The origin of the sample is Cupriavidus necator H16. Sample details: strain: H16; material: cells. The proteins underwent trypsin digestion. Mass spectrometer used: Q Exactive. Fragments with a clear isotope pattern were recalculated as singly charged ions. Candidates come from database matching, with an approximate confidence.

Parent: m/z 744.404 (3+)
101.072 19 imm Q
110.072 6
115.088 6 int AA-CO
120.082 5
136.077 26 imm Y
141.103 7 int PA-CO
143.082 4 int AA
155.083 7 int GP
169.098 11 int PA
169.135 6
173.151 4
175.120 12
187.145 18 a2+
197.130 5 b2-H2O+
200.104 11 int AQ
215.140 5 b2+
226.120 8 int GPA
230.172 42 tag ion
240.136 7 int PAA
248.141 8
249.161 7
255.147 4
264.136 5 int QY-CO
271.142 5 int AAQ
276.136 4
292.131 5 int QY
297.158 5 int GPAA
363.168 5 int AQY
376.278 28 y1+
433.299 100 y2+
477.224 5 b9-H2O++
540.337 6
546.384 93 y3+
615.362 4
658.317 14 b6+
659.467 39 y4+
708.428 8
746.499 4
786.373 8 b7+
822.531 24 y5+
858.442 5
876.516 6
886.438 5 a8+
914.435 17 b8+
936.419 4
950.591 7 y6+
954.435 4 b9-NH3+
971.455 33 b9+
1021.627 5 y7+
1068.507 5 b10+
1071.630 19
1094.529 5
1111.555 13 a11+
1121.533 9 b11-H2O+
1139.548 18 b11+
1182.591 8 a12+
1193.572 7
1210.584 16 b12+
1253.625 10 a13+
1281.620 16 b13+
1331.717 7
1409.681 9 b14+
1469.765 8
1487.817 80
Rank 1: TIGRDDQQGPAAAQYIIGK(tmt)
Est. probability: 0.99
Molecular formula: C94[13C]4H160N27[15N]O31
Bonds covered: 14 of 18
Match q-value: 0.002
Source protein: ABC-type transporter, periplasmic component: HAAT family (livK1, Q0K8G3)
Protein positions: 142-160
Taxon: Cupriavidus necator
Observed mass: 2230.190 Da